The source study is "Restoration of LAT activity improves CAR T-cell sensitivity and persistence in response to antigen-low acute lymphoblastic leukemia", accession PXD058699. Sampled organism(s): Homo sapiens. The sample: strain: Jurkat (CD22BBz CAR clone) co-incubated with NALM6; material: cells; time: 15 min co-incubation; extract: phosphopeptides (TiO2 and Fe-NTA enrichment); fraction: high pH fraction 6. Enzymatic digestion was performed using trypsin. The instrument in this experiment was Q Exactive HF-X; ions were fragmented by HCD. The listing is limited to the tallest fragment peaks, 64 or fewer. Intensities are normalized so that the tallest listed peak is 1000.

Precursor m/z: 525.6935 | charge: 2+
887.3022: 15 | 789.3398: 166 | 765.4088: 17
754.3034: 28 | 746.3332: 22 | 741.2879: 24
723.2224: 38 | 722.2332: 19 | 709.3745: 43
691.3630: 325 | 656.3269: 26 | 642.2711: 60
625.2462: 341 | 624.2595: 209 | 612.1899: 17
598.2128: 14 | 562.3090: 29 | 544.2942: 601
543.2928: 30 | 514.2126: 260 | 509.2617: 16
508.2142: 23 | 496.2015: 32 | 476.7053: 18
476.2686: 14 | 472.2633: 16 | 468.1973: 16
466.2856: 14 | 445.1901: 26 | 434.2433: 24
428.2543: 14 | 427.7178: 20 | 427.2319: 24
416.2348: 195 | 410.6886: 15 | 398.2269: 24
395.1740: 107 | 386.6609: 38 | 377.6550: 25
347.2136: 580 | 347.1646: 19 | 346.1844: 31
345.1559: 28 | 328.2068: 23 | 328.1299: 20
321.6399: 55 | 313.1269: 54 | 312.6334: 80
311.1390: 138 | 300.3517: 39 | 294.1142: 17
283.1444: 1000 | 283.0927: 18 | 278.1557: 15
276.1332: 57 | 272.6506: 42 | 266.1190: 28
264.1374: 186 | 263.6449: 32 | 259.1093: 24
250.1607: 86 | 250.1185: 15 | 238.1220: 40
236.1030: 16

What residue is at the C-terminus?
Arginine (R)

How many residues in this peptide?
A total of 7 residues.

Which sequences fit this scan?
YFQS[Phospho]PS[Phospho]R[Label:13C(6)] (0.99)

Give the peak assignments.
445.1901 -> y(3), 612.1899 -> y(4), 887.3022 -> y(6), 311.1390 -> b(2), 250.1607 -> y(2)-H3PO4, 347.2136 -> y(3)-H3PO4, 514.2126 -> y(4)-H3PO4, 642.2711 -> y(5)-H3PO4, 722.2332 -> y(5)-H2O, 723.2224 -> y(5)-NH3, 321.6399 -> y(5)-H3PO4^2, 789.3398 -> y(6)-H3PO4, 395.1740 -> y(6)-H3PO4^2, 508.2142 -> b(4)-H3PO4, 283.1444 -> a(2), 476.7053 -> p-H3PO4^2, 276.1332 -> int FQ

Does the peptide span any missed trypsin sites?
Count: 0.